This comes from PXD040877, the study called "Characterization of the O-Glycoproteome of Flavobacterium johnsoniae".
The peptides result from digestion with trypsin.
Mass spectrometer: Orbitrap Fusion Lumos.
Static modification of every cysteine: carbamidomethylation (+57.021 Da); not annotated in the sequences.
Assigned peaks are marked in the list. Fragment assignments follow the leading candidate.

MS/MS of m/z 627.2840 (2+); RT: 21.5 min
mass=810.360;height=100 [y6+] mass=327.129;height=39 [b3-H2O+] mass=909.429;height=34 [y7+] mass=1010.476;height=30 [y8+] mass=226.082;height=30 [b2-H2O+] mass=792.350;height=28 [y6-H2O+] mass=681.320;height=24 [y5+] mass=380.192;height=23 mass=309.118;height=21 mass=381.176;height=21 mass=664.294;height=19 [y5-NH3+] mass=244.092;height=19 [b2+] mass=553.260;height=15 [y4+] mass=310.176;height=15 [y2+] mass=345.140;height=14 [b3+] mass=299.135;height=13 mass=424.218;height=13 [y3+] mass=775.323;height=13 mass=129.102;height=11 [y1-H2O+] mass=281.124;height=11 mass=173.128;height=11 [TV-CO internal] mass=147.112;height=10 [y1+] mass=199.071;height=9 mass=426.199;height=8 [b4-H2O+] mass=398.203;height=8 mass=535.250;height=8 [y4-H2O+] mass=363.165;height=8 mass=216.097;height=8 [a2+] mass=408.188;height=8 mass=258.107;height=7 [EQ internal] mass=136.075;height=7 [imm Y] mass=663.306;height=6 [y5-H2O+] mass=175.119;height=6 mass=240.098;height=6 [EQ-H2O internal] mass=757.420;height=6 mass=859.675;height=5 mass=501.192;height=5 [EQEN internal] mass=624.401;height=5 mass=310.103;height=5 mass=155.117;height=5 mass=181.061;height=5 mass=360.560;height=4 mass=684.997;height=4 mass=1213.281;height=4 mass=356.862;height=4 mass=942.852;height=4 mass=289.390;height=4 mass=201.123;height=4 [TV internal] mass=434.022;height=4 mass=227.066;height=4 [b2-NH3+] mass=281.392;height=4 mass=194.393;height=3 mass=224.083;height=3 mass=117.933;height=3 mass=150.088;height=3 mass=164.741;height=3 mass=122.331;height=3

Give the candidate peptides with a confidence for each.
ENTVEQENYK (99%)